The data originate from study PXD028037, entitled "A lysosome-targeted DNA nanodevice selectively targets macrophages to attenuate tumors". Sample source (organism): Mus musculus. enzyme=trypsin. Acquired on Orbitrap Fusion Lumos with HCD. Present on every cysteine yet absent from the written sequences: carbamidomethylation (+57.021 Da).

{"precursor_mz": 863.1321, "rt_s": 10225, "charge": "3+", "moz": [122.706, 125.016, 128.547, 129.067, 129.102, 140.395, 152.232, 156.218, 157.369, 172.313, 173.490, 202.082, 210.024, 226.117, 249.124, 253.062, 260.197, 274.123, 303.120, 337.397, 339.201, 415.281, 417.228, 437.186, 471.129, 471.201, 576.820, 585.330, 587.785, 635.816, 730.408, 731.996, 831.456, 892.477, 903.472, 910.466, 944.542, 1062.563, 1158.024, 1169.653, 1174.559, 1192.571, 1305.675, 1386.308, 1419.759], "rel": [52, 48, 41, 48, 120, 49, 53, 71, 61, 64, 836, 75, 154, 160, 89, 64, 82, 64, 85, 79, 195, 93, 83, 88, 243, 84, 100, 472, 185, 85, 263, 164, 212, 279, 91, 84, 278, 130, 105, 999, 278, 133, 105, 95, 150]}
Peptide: SNFSKPELMASLLPQLTGAENVLK
Assignment confidence: 0.90
Modifications: none
Molecular formula: C115H191N29O36S
Calculated mass: 2586.3727 Da
Precursor mass error: +0.7 ppm
Matched intensity: 49%
Cleavages seen: 7 of 23
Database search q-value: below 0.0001
Protein's organism: Mus musculus
Measured neutral mass: 2586.374 Da
Interpreted peaks:
- y2+, 260.197
- y7+, 730.408
- y8+, 831.456
- y9+, 944.542
- y11+, 1169.653
- y11++, 585.330
- b2+, 202.082
- b11+, 1192.571
- y1-H2O+, 129.102
- y11-NH3++, 576.820
- b11-H2O+, 1174.559
- b11-H2O++, 587.785
- int. GA, 129.067
- int. PQ, 226.117
- int. LPQ, 339.201